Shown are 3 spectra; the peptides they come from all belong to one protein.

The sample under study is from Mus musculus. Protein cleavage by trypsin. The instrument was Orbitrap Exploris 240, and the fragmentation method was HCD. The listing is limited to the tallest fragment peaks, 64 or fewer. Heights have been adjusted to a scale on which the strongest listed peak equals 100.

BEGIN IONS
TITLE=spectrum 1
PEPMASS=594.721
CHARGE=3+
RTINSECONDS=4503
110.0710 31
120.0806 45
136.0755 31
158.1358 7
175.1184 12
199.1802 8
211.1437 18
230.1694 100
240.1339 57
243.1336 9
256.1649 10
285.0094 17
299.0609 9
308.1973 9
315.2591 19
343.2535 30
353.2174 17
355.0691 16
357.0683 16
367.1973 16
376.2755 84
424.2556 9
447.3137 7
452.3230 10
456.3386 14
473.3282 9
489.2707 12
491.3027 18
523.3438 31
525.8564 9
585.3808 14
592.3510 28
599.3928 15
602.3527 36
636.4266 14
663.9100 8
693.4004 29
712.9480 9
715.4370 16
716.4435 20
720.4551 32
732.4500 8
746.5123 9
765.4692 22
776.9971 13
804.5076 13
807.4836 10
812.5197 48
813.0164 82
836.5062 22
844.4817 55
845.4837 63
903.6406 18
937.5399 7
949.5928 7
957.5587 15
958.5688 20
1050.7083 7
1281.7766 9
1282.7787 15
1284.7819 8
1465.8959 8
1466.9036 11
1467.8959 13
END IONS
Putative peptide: [TMT6plex]-ILEFFGLK[TMT6plex]K[TMT6plex] (confidence 0.99)
Assigned peaks: tag ion 230.1694; y1 376.2755; imm F 120.0806; y8(2+) 720.4551; b1 343.2535; a1 315.2591; y4 903.6406; y6(2+) 599.3928; b3 585.3808; b2 456.3386; y4(2+) 452.3230; y5(2+) 525.8564; y7(2+) 663.9100; b4 732.4500; y5 1050.7083

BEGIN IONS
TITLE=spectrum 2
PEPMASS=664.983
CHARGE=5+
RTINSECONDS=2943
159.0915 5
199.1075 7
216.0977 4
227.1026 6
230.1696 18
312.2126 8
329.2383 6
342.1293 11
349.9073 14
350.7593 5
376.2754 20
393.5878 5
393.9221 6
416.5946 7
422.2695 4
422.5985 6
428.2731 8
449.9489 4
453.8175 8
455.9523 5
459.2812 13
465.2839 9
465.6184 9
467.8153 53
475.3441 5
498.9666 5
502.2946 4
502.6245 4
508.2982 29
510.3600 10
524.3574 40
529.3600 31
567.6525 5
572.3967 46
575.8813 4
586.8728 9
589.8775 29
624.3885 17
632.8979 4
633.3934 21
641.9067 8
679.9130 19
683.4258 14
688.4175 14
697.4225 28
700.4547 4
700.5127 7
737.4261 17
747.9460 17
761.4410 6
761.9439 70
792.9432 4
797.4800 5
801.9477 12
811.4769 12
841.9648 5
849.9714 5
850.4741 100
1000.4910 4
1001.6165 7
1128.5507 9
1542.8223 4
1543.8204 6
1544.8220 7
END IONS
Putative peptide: [TMT6plex]-IK[TMT6plex]PHLMSQEVPEDWDK[TMT6plex]QPVK[TMT6plex] (confidence 0.99)
Assigned peaks: y10(2+) 850.4741; b9(2+) 761.9439; b4(2+) 467.8153; y3 572.3967; b5(2+) 524.3574; y5(2+) 529.3600; b6(2+) 589.8775; b9(3+) 508.2982; b8(2+) 697.4225; b7(2+) 633.3934; y1 376.2754; y7(2+) 679.9130; tag ion 230.1696; b7-H2O(2+) 624.3885; y8(2+) 737.4261; b8-H2O(2+) 688.4175; y4-NH3 683.4258; b5(3+) 349.9073; b10(2+) 811.4769; y9(2+) 801.9477; PED internal 342.1293; b8(3+) 13C 465.6184; b8(3+) 465.2839; y6(2+) 586.8728; b4(3+) 312.2126; b2 700.5127; PE-CO internal 199.1075; b7(3+) 422.5985; PE internal 227.1026; b6(3+) 13C 393.9221; b2(2+) 350.7593; y2 475.3441; b6(3+) 393.5878; y10-NH3(2+) 841.9648; imm W 159.0915; y4 700.4547; y9-H2O(2+) 792.9432; PEDWDK[TMT6plex] internal 1000.4910; SQ internal 216.0977

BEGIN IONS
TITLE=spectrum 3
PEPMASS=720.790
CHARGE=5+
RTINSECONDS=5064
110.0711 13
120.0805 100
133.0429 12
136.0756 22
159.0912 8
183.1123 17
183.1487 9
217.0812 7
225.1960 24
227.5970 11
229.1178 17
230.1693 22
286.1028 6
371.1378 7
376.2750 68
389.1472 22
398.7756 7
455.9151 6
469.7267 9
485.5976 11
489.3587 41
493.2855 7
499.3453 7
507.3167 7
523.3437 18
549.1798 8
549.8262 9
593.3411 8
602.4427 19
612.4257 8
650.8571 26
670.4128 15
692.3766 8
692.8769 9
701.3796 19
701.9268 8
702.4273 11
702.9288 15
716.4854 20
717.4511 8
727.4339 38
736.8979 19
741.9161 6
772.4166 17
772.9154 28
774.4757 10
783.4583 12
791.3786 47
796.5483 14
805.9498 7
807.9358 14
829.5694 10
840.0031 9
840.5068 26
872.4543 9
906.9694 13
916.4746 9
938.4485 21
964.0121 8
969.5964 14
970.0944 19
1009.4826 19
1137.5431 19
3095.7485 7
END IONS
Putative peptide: [TMT6plex]-RTGPAATTLSDTAAAESLVDSSEVTVIGFFK[TMT6plex] (confidence 0.99)
Assigned peaks: imm F 120.0805; y1 376.2750; y4 727.4339; b14(2+) 13C 772.9154; b11(2+) 650.8571; tag ion 230.1693; b13(2+) 736.8979; b12(2+) 701.3796; y2 523.3437; b14(2+) 772.4166; EV internal 229.1178; y3 670.4128; b15(2+) 807.9358; b17-H2O(2+) 906.9694; b12-H2O(2+) 13C 692.8769; b9(2+) 549.8262; b16(2+) 872.4543; b12-H2O(2+) 692.3766; b10(2+) 593.3411; DT internal 217.0812; b8(2+) 493.2855

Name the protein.
Protein disulfide-isomerase (P4hb, P09103).

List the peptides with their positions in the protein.
RTGPAATTLSDTAAAESLVDSSEVTVIGFFK (134-164), ILEFFGLKK (303-311), IKPHLMSQEVPEDWDKQPVK (353-372).

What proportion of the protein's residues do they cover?
60 of 509 residues covered (12%).